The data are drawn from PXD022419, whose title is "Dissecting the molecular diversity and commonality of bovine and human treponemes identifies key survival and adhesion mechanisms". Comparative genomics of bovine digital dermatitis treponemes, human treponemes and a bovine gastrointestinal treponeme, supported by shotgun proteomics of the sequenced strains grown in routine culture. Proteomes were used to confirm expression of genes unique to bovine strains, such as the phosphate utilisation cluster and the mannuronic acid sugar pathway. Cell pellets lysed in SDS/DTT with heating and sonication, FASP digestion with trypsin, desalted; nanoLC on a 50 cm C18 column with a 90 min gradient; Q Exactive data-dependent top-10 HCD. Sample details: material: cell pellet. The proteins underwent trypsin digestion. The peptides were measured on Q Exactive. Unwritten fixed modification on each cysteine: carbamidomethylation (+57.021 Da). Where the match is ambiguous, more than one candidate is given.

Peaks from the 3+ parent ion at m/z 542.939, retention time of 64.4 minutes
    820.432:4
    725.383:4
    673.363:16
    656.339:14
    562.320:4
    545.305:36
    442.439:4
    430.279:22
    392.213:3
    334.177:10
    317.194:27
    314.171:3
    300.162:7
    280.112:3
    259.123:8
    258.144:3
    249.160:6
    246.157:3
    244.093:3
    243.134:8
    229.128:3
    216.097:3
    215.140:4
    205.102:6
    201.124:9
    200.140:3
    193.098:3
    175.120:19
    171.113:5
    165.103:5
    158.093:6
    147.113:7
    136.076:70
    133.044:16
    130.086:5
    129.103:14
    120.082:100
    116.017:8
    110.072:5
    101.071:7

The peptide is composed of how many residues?
The peptide is 14 residues long.

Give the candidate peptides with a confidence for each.
* LGYLEACFQDIAAR - 99%

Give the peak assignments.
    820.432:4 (y7)
    725.383:4 (?)
    673.363:16 (y6)
    656.339:14 (y6-NH3)
    562.320:4 (?)
    545.305:36 (y5)
    442.439:4 (?)
    430.279:22 (y4)
    392.213:3 (?)
    334.177:10 (b3)
    317.194:27 (y3)
    314.171:3 (int(LEA))
    300.162:7 (?)
    280.112:3 (?)
    259.123:8 (?)
    258.144:3 (?)
    249.160:6 (?)
    246.157:3 (y2)
    244.093:3 (int(QD))
    243.134:8 (int(LE))
    229.128:3 (y2-NH3)
    216.097:3 (int(QD-CO))
    215.140:4 (int(LE-CO))
    205.102:6 (?)
    201.124:9 (?)
    200.140:3 (?)
    193.098:3 (?)
    175.120:19 (y1)
    171.113:5 (b2)
    165.103:5 (?)
    158.093:6 (y1-NH3)
    147.113:7 (?)
    136.076:70 (imm. Y)
    133.044:16 (imm. C(cam))
    130.086:5 (?)
    129.103:14 (?)
    120.082:100 (imm. F)
    116.017:8 (?)
    110.072:5 (?)
    101.071:7 (imm. Q)